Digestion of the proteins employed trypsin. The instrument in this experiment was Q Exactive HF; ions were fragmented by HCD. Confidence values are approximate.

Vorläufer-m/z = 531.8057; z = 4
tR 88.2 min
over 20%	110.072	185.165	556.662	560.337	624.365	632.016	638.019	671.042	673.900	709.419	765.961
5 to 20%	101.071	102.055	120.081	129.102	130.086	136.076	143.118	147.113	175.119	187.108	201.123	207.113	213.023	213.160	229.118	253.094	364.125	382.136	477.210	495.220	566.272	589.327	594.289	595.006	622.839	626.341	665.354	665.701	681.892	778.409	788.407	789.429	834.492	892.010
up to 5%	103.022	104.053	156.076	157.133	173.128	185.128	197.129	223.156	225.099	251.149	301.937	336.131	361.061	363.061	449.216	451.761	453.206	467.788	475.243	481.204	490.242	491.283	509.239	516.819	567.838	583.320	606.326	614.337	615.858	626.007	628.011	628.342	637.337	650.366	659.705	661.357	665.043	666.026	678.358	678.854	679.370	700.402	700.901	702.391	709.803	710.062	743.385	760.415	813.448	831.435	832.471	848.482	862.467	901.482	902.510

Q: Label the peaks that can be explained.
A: y1+ = 175.119, y5+ = 650.366, y8++ = 516.819, y9++ = 560.337, y10++ = 624.365, y11++ = 673.900, y12++ = 709.419, y13++ = 765.961, y14++ = 834.492, y14+++ = 556.662, y15++ = 892.010, y15+++ = 595.006, y16+++ = 638.019, y17+++ = 671.042, b2+ = 213.160, b5+ = 594.289, b7+ = 778.409, y6-NH3+ = 789.429, y7-NH3++ = 451.761, y10-NH3++ = 615.858, y12-NH3++ = 700.901, a2+ = 185.165, int(LA-CO) = 157.133, int(SL-CO) = 173.128, int(LA) = 185.128, int(SL) = 201.123, int(HL-CO) = 223.156, int(DH-CO) = 225.099, int(VE) = 229.118, int(HL) = 251.149, int(DH) = 253.094, int(EDH-H2O) = 364.125, int(EDH) = 382.136, int(VEDH) = 481.204, int(EDHL) = 495.220, imm Q = 101.071, imm E = 102.055, imm H = 110.072, imm Y = 136.076

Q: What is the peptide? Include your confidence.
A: LVEDHLAVQSLIRAYQIR, secure, 99%

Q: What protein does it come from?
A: 2-oxoglutarate dehydrogenase complex component E1 (Ogdh, Q60597), residues 123 to 140 (other genes whose proteins hold it: 1).

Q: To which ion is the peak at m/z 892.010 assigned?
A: m/z 892.010 is identified as y15++, representing the last 15 residues (DHLAVQSLIRAYQIR), charge 2+.

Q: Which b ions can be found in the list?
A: b2, b5 and b7.